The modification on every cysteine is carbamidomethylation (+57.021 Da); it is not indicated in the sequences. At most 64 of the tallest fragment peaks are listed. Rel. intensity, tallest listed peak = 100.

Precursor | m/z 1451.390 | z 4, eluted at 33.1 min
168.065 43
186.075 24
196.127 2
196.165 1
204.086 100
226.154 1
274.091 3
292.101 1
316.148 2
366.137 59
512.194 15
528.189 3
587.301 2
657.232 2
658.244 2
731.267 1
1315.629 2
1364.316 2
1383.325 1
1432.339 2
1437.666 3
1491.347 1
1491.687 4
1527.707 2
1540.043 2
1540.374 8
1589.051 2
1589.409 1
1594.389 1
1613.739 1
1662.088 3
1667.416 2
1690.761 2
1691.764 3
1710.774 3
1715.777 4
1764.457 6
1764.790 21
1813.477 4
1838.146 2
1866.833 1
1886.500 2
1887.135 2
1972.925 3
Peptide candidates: unknown
Measured neutral mass: 5801.531 Da

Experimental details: Proteins were subjected to digestion with trypsin. Note that fragmentation was by HCD.